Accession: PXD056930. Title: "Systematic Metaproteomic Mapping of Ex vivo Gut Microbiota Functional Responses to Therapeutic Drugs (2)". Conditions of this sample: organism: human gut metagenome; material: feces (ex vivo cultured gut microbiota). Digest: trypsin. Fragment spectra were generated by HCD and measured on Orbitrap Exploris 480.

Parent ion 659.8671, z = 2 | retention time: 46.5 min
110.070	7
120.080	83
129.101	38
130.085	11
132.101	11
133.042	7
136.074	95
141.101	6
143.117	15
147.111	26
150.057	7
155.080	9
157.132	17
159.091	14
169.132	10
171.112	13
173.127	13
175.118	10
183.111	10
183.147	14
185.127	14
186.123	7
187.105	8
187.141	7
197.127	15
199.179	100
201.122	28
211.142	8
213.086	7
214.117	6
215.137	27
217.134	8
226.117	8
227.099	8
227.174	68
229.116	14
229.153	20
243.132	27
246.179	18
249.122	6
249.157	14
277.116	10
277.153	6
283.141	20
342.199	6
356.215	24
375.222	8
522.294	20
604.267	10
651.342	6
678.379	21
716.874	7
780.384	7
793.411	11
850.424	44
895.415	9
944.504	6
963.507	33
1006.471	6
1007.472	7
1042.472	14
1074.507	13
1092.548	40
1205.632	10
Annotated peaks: y1 147.11 | y2 246.18 | y3 375.22 | y4 522.29 | y6 678.38 | y7 793.41 | y8 850.42 | y9 963.51 | y10 1092.55 | y11 1205.63 | b2 227.17 | b3 356.22 | b9 944.50 | y1-H2O 129.10 | y1-NH3 130.09 | y2-NH3 229.15 | a2 199.18 | precursor-NH3++ 651.34 | internal LG-CO 143.12 | internal LG 171.11 | internal EV-CO 201.12 | internal LE-CO 215.14 | internal EV 229.12 | internal LE 243.13 | internal FE-CO 249.12 | internal FE 277.12 | Imm-F 120.08
Candidate: ILELGDGVFEVK [very high]
Calculated mass: 1317.7180 Da; Precursor mass error: +1.2 ppm; Share of listed intensity explained: 62%; Bonds covered: 10 of 11; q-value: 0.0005; Specificity: one end was not made by the enzyme; Order taken from the database: G7-V8